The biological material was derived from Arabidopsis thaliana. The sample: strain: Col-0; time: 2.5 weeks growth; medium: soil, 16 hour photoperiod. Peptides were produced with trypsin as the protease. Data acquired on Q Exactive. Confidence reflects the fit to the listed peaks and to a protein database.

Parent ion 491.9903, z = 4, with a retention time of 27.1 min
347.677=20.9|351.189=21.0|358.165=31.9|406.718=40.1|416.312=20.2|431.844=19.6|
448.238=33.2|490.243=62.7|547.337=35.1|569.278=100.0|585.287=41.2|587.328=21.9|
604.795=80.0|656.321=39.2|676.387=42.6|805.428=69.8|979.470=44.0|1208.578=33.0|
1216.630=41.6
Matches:
  GHYLNATAGTC(pam)EEMIKR (low, 45%)
  GHYLNATAGTC(pam)EEMLKR (low, 45%)
Precursor neutral mass: 1963.932 Da
Fragment assignments (best match):
347.677=20.9 n/a|351.189=21.0 n/a|358.165=31.9 n/a|406.718=40.1 n/a|416.312=20.2 n/a|431.844=19.6 n/a|
448.238=33.2 n/a|490.243=62.7 y7 2+|547.337=35.1 y4|569.278=100.0 y9 2+|585.287=41.2 b5|587.328=21.9 n/a|
604.795=80.0 y10 2+|656.321=39.2 b6|676.387=42.6 y5|805.428=69.8 y6|979.470=44.0 y7|1208.578=33.0 y10|
1216.630=41.6 n/a